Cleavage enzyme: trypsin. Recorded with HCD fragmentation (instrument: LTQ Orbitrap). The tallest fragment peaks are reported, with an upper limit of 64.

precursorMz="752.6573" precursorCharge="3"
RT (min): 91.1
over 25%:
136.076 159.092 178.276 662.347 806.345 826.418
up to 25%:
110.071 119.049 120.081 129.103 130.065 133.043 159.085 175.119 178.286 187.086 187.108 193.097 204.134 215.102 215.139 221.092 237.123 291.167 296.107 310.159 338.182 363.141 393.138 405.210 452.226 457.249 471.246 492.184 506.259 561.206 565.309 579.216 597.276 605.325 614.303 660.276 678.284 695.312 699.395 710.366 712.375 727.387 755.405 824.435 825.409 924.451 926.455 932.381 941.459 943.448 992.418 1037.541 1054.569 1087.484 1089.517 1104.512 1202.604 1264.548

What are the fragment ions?
110.071 imm(H) | 120.081 imm(F) | 133.043 imm(C(cam)) | 136.076 imm(Y) | 159.092 imm(W) | 175.119 y1 | 187.108 internal SV | 338.182 y2 | 363.141 b3 | 393.138 internal YDN | 452.226 y3 | 492.184 b4 | 561.206 b5-18 | 565.309 y4 | 579.216 b5 | 660.276 b6-18 | 678.284 b6 | 712.375 y5 | 806.345 b7 | 826.418 y6 | 992.418 b8 | 1087.484 y8-17 | 1104.512 y8 | 1264.548 y9

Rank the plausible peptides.
(-17.03)-QNHESVQWC(+57.02)YDNFINYR (confidence 99%)
Likely interfering peptide: DVLKGQNWLIYTYGVTNSGK, charge 3, m/z 752.73; its peaks: 204.134 y2 | 215.102 b2 | 291.167 y3 | 405.210 y4 | 506.259 y5 | 605.325 y6 | 662.347 y7 | 755.405 b7 | 825.409 y8 | 926.455 y9 | 1054.569 b9 | 1089.517 y10 | 1202.604 y11